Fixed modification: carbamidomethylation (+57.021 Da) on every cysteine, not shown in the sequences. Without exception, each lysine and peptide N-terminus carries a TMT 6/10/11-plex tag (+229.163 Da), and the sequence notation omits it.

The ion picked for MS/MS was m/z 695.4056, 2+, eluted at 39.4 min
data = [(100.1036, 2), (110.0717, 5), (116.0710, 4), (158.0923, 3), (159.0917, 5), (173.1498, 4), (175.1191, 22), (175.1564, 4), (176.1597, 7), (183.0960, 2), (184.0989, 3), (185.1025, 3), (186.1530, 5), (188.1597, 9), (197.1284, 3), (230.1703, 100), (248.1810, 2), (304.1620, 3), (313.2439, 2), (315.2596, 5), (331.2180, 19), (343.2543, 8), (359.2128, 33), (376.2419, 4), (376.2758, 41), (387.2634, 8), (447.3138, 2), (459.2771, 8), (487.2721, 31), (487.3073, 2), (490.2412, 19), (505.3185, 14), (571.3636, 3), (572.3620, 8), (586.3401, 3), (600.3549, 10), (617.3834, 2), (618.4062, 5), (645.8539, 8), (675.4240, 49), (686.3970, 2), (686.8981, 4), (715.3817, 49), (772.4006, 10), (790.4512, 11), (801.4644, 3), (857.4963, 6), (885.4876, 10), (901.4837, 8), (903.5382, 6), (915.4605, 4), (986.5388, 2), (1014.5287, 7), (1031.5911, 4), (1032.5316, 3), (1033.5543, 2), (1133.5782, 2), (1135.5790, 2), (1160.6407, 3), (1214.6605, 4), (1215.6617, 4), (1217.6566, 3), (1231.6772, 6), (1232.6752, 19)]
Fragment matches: 376.2758 is y1; 505.3185 is y2; 618.4062 is y3; 675.4240 is y4; 790.4512 is y5; 903.5382 is y6; 1031.5911 is y7; 359.2128 is b1; 487.2721 is b2; 600.3549 is b3; 715.3817 is b4; 772.4006 is b5; 885.4876 is b6; 1014.5287 is b7; 487.3073 is y2-H2O; 331.2180 is a1; 459.2771 is a2; 572.3620 is a3; 857.4963 is a6; 986.5388 is a7; 686.3970 is precursor-H2O 2+; 230.1703 is intact tag
Candidates, best first:
#1 EQLDGLEK (very strong, 99%)
Theoretical neutral mass: 1388.7917 Da
Error: +3.6 ppm
Intensity explained: 67%
Backbone bonds with an ion: 7 of 7
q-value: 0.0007
Stretches of unproven order: none

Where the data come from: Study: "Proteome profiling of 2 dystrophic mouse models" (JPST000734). Organism of origin: Mus musculus. Recorded for this sample: strain: C57BL/6 background; material: tibialis anterior muscle; health: mixed: healthy and Duchenne muscular dystrophy models; time: 16 weeks of age; multiplexed genotypes: wild type, mdx, mdx52 (3 mice each); fraction: IEF fraction 25. Digestion: trypsin. Mass spectrometer: Q Exactive. Fragmentation method: HCD.